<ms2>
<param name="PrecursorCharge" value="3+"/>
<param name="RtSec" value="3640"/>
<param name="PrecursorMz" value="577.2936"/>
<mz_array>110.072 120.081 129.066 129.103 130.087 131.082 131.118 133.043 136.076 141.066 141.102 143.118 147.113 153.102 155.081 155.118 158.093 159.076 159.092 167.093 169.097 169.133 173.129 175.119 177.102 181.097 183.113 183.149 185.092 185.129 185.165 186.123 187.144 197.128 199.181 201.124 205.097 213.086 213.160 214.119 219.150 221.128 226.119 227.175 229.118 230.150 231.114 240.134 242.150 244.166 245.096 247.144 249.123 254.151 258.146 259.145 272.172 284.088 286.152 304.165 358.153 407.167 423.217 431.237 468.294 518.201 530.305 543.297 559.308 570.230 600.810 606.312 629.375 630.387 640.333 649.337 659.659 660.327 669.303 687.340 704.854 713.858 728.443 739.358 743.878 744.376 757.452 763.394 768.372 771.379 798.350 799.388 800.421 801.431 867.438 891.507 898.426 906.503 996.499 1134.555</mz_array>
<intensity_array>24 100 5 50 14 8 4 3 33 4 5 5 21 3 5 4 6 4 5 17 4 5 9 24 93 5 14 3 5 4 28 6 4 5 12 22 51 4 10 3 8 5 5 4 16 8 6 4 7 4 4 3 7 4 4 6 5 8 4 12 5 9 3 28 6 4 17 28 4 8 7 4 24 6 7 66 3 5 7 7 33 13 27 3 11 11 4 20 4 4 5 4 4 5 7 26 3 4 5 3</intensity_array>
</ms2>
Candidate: GFVEPDH[Carbamidomethyl]YVVVGAQR (prob. 90%)
PTMs: carbamidomethylation on H7
Calculated mass: 1728.8584 Da
Mass error: +0.3 ppm
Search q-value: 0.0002
From protein: Transferrin receptor protein 1 (TFRC, P02786)
Position in protein: 395-409
Species: Homo sapiens
Peak labels: 175.119 -> y(1), 431.237 -> y(4), 530.305 -> y(5), 629.375 -> y(6), 728.443 -> y(7), 891.507 -> y(8), 543.297 -> y(9)++, 600.810 -> y(10)++, 649.337 -> y(11)++, 713.858 -> y(12)++, 763.394 -> y(13)++, 205.097 -> b(2), 304.165 -> b(3), 158.093 -> y(1)-NH3, 640.333 -> y(11)-H2O++, 704.854 -> y(12)-H2O++, 286.152 -> b(3)-H2O, 177.102 -> a(2), 129.066 -> internal GA, 185.092 -> internal PD-CO, 201.124 -> internal VE-CO, 213.086 -> internal PD, 219.150 -> internal FV-CO, 229.118 -> internal VE, 247.144 -> internal FV, 358.153 -> internal H[Carbamidomethyl]Y, 407.167 -> internal PDH[Carbamidomethyl], 570.230 -> internal PDH[Carbamidomethyl]Y, 669.303 -> internal PDH[Carbamidomethyl]YV, 768.372 -> internal PDH[Carbamidomethyl]YVV, 110.072 -> imm H, 120.081 -> imm F, 136.076 -> imm Y

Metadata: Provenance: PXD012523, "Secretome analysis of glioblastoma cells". The analysed material came from Homo sapiens. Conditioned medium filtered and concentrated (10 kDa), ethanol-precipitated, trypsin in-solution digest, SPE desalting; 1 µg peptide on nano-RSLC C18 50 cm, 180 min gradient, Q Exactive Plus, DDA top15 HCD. Conditions of this sample: strain: LN308 glioblastoma cell line; material: conditioned medium (secretome); medium: serum-free DMEM; extract: ethanol-precipitated proteins, tryptic digest. The protease used was trypsin. Which fragmentation method? HCD.